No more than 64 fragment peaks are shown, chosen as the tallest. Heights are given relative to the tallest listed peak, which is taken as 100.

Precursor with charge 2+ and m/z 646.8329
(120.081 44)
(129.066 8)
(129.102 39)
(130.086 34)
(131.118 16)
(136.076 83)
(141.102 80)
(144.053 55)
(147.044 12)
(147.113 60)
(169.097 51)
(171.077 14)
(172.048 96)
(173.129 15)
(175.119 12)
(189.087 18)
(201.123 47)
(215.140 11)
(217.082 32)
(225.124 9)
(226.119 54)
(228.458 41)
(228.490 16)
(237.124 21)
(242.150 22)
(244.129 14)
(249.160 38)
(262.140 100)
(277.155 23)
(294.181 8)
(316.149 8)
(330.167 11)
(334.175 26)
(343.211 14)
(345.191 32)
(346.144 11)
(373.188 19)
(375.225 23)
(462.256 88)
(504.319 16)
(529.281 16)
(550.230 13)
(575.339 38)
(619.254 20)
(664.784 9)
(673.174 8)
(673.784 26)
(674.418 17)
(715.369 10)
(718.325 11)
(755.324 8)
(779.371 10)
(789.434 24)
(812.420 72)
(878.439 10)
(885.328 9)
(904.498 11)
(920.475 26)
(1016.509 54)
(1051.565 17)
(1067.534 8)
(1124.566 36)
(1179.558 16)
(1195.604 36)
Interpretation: IYGFPWWPAR
Chance of being right: 99%
Next best: none in contention
Modified residues: none
Molecular formula: C67H85N15O12
Mass error: +0.8 ppm
Explained intensity: 21%
Backbone bonds with an ion: 7 of 9
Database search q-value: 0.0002
Protein: PWWP domain-containing protein 2A (PWWP2A, Q96N64)
Protein positions: 663-672
Taxon: Homo sapiens
Residues whose order the peaks leave open: I1-Y2, P8-A9
Fragment ions:
(120.081 44) [immonium F]
(129.066 8) [n/a]
(129.102 39) [n/a]
(130.086 34) [n/a]
(131.118 16) [n/a]
(136.076 83) [immonium Y]
(141.102 80) [n/a]
(144.053 55) [n/a]
(147.044 12) [n/a]
(147.113 60) [n/a]
(169.097 51) [n/a]
(171.077 14) [n/a]
(172.048 96) [n/a]
(173.129 15) [n/a]
(175.119 12) [y(1)]
(189.087 18) [n/a]
(201.123 47) [n/a]
(215.140 11) [n/a]
(217.082 32) [n/a]
(225.124 9) [n/a]
(226.119 54) [n/a]
(228.458 41) [n/a]
(228.490 16) [n/a]
(237.124 21) [n/a]
(242.150 22) [n/a]
(244.129 14) [n/a]
(249.160 38) [a(2)]
(262.140 100) [n/a]
(277.155 23) [b(2)]
(294.181 8) [n/a]
(316.149 8) [n/a]
(330.167 11) [n/a]
(334.175 26) [b(3)]
(343.211 14) [y(3)]
(345.191 32) [n/a]
(346.144 11) [n/a]
(373.188 19) [n/a]
(375.225 23) [n/a]
(462.256 88) [n/a]
(504.319 16) [n/a]
(529.281 16) [y(4)]
(550.230 13) [n/a]
(575.339 38) [n/a]
(619.254 20) [n/a]
(664.784 9) [n/a]
(673.174 8) [n/a]
(673.784 26) [n/a]
(674.418 17) [n/a]
(715.369 10) [y(5)]
(718.325 11) [n/a]
(755.324 8) [n/a]
(779.371 10) [n/a]
(789.434 24) [n/a]
(812.420 72) [y(6)]
(878.439 10) [n/a]
(885.328 9) [n/a]
(904.498 11) [n/a]
(920.475 26) [n/a]
(1016.509 54) [y(8)]
(1051.565 17) [n/a]
(1067.534 8) [n/a]
(1124.566 36) [n/a]
(1179.558 16) [n/a]
(1195.604 36) [n/a]

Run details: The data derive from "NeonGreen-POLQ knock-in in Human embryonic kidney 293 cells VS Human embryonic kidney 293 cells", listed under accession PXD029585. Sample origin: Homo sapiens. Experimental condition: strain: HEK-293T; material: nuclear extract; extract: mNeonGreen-Trap immunoprecipitation. enzyme=trypsin. The instrument in this experiment was Orbitrap Exploris 480; ions were fragmented by HCD.